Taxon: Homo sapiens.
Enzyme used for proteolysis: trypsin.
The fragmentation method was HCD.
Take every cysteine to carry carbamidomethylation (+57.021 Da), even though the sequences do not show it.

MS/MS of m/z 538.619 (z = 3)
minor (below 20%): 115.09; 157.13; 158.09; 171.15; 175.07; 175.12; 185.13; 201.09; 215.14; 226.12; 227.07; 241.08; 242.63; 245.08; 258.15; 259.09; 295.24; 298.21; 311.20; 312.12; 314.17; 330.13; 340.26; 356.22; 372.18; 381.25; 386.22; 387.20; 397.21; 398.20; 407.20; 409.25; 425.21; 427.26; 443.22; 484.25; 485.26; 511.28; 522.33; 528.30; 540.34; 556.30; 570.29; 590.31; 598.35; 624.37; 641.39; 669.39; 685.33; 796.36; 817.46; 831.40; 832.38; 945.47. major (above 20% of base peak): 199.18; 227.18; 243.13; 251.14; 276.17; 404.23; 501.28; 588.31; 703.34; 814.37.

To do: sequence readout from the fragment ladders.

The precursor ion at m/z 538.619 carries charge 3+, so its neutral mass is 1612.835 Da.

Stepping through the y ions from the C-terminus, beginning from water plus a proton (19.018):
y1 175.12: +156.10 = R
y2 276.17: +101.05 = T
y3 404.23: +128.06 = Q
y4 501.28: +97.05 = P
y5 588.31: +87.03 = S
y6 703.34: +115.03 = D
y7 832.38: +129.04 = tentatively E
y8 945.47: +113.09 = L/I
Between the last y ion and the whole peptide (MH+): 668.37 = a gap of unknown composition

b ions, from the N-terminus, starting at a proton (1.007):
b2 227.18: +226.17 = tentatively L/I + L/I
b3 340.26: +113.08 = L/I
b5 598.35: +258.09 = tentatively E + E
b6 669.39: +71.04 = A

Sequence with mass gaps: [226.17]L[258.09]AL[129.04]DSPQTR. Mass does not tell L from I, so L stands for either.

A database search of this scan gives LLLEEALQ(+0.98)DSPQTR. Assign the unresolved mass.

226.17 = LL (calculated 226.168)
258.09 = EE (calculated 258.085)
129.04 = Q(+0.98) (calculated 129.043)
The peptide's calculated mass is 1612.831 Da.

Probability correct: 0.99
What each peak is: 175.12 -> y1 | 276.17 -> y2 | 404.23 -> y3 | 501.28 -> y4 | 251.14 -> y4²⁺ | 588.31 -> y5 | 703.34 -> y6 | 832.38 -> y7 | 945.47 -> y8 | 227.18 -> b2 | 340.26 -> b3 | 598.35 -> b5 | 669.39 -> b6 | 158.09 -> y1-NH3 | 386.22 -> y3-H2O | 387.20 -> y3-NH3 | 484.25 -> y4-NH3 | 242.63 -> y4-NH3²⁺ | 685.33 -> y6-H2O | 814.37 -> y7-H2O | 199.18 -> a2 | 641.39 -> a6 | 157.13 -> int(AL-CO) | 185.13 -> int(AL) | 201.09 -> int(EA) | 215.14 -> int(LE-CO) | 226.12 -> int(PQ) | 241.08 -> int(EE-H2O) | 243.13 -> int(LE) | 245.08 -> int(Q(+0.98)D) | 259.09 -> int(EE) | 312.12 -> int(EEA-H2O) | 314.17 -> int(EAL) | 330.13 -> int(EEA) | 356.22 -> int(LLE) | 372.18 -> int(LEE) | 443.22 -> int(LEEA) | 485.26 -> int(LLEE)